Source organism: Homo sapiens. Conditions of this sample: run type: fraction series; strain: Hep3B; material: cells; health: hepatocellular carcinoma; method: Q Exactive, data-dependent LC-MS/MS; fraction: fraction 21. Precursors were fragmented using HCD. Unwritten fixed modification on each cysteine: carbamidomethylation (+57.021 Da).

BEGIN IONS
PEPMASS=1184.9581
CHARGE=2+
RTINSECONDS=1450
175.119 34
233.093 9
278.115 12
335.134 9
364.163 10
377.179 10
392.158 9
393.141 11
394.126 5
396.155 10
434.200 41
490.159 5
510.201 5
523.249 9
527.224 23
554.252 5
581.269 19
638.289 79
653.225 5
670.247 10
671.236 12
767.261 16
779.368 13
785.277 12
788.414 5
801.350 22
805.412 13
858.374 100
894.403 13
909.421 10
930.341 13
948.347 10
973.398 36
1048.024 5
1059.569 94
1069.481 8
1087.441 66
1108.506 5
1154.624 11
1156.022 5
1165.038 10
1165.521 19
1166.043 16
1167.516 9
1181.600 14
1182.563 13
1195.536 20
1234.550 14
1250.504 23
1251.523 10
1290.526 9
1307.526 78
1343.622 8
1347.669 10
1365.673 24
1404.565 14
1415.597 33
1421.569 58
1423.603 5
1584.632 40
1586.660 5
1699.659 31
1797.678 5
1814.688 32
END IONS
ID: GGYGGYDDYNGYNDGYGFGSDR
Assignment confidence: high, 99%
Alternative assignments: none found
Monoisotopic mass: 2367.8941 Da; Precursor mass error: +3.2 ppm; Explained intensity: 60%; Cleavages seen: 18 of 21; Protein match: Heterogeneous nuclear ribonucleoprotein H (HNRNPH1, P31943); Protein's organism: Homo sapiens; Observed mass: 2367.902 Da; Residues the ladder does not order: G1-Y3, S20-D21
Assignments: 858.374 y8 | 638.289 y6 | 1307.526 y12 | 1087.441 y10 | 1421.569 y13 | 434.200 y4 | 1584.632 y14 | 973.398 y9 | 175.119 y1 | 1814.688 y16 | 1699.659 y15 | 1250.504 y11 | 801.350 y7 | 581.269 y5 | 767.261 b8-H2O | 278.115 b3 | 785.277 b8 | 393.141 int. DYN | 670.247 b7 | 377.179 y3 | 364.163 a5 | 392.158 b5 | 335.134 b4 | 1797.678 y16-NH3 | 394.126 int. YDD